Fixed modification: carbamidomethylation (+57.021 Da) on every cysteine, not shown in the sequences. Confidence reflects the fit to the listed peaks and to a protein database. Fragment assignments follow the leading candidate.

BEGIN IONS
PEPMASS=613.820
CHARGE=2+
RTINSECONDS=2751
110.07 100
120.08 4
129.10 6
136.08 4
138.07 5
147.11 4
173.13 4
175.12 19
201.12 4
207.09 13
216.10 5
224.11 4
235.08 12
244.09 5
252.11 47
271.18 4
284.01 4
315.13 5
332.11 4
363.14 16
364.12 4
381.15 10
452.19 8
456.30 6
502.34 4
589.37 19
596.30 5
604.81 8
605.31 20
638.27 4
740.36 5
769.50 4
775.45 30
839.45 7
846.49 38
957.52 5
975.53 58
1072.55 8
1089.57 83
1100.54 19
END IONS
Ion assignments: 110.07 = imm H | 175.12 = y1 | 216.10 = internal NE-CO | 224.11 = a2 | 235.08 = b2-NH3 | 244.09 = internal NE | 252.11 = b2 | 271.18 = y2-NH3 | 315.13 = internal NEA | 363.14 = b3-H2O | 364.12 = b3-NH3 | 381.15 = b3 | 452.19 = b4 | 502.34 = y4 | 589.37 = y5 | 604.81 = precursor-H2O++ | 605.31 = precursor-NH3++ | 638.27 = b5 | 775.45 = y6 | 846.49 = y7 | 957.52 = y8-H2O | 975.53 = y8 | 1072.55 = y9-NH3 | 1089.57 = y9
Candidate: HNEAWSTLLR (high)
Mods: none
Formula: C54H83N17O16
Share of listed intensity explained: 84%
Precursor neutral mass: 1225.625 Da

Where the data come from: Sample source (organism): Homo sapiens. Fragmented by HCD.